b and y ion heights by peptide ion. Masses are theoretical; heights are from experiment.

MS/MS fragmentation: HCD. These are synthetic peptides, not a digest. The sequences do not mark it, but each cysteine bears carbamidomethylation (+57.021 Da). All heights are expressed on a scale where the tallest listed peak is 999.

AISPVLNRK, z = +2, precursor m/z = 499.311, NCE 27
185.128	220	b2
272.160	120	b3
315.208	20	y5(2+)
363.735	490	y6(2+)
407.251	999	y7(2+)
417.257	40	y3
463.793	40	y8(2+)
530.341	90	y4
629.409	60	y5
726.462	400	y6
813.494	430	y7

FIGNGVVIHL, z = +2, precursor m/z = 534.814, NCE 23
132.102	20	y1
261.160	300	b2
269.161	90	y2
318.181	40	b3
382.245	50	y3
432.224	20	b4
461.279	40	y9(2+)
469.266	30	b9(2+)
481.313	90	y4
580.382	30	y5
588.314	20	b6
637.403	80	y6
751.446	70	y7
808.468	999	y8
921.552	40	y9

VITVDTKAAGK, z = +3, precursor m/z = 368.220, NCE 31
147.113	420	y1
204.134	130	y2
213.160	140	b2
275.171	120	y3
288.179	200	y6(2+)
345.693	80	y7(2+)
346.208	350	y4
395.227	180	y8(2+)
445.751	210	y9(2+)
474.303	120	y5
502.293	20	y10(2+)
575.351	250	y6
690.378	999	y7
789.446	210	y8
890.494	100	y9

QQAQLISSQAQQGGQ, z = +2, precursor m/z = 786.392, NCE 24
147.076	519	y1
204.098	240	y2
257.124	190	b2
261.119	509	y3
328.162	280	b3
389.178	789	y4
456.220	220	b4
517.237	420	y5
569.304	450	b5
588.274	390	y6
682.388	999	b6
716.332	160	y7
769.420	210	b7
803.364	250	y8
856.452	100	b8
890.396	889	y9
984.511	170	b9
1003.480	180	y10
1055.548	210	b10
1116.564	100	y11
1183.607	240	b11
1244.623	30	y12
1311.665	230	b12
1368.687	50	b13
1425.708	70	b14

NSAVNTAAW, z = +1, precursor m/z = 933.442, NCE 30
202.082	609	b2
205.097	120	y1
273.119	999	b3
276.134	130	y2
347.171	40	y3
372.188	450	b4
448.219	30	y4
486.231	80	b5
562.262	30	y5
587.278	140	b6
658.315	90	b7
729.353	40	b8

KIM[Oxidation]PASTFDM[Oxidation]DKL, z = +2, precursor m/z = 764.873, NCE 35
132.102	277	y1
242.186	388	b2
260.197	999	y2
375.224	333	y3
389.222	999	b3
504.247	166	b9(2+)
522.259	610	y4
557.312	222	b5
570.766	166	y10(2+)
637.286	333	y5
644.344	222	b6
745.391	222	b7
784.355	222	y6
885.402	166	y7
892.460	111	b8
972.434	388	y8
1007.487	444	b9
1043.471	222	y9
1140.524	943	y10
1269.549	111	b11
1287.560	111	y11

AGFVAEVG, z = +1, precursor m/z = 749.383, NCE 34
129.066	10	b2
175.108	150	y2
276.134	999	b3
375.203	709	b4
446.240	440	b5
474.256	40	y5
575.282	759	b6
674.351	120	b7